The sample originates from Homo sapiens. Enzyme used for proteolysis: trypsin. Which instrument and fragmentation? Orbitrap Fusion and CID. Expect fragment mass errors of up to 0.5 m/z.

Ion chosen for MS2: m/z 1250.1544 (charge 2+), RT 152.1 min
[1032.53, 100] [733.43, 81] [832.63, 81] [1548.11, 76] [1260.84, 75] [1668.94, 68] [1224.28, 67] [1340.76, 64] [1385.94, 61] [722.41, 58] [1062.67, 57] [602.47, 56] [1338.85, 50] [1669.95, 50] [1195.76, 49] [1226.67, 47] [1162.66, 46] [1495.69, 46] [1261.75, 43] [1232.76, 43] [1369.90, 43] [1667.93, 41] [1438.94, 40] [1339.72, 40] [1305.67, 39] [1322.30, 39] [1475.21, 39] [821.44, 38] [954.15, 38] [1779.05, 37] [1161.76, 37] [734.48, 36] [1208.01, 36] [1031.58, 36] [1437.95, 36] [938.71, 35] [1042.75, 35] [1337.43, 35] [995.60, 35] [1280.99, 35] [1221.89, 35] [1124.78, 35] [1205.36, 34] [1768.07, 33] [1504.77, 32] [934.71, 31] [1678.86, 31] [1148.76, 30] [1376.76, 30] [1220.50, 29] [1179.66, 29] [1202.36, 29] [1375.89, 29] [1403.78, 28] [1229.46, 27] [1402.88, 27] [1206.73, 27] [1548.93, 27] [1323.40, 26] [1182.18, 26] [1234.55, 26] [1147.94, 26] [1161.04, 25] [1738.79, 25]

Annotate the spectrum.
722.41,y7
821.44,y8
934.71,y9
1062.67,y10
1161.76,y11
1260.84,y12
1375.89,y13
1504.77,y14
1667.93,y15
602.47,b4
733.43,b5
832.63,b6
995.60,b7
1124.78,b8
1338.85,b10
1437.95,b11
734.48,b5 iso1
1261.75,y12 iso1
1339.72,b10 iso1
1376.76,y13 iso1
1438.94,b11 iso1

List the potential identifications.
{"[TMT6plex]-SATLMVYEDVVQIVSGFQGAR": 0.99}

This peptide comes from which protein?
Protein FAM171A1 (FAM171A1, Q5VUB5), residues 122 to 142.

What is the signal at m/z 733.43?
The identity of the m/z 733.43 peak is b5: the first 5 residues (SATLM), charge 1+.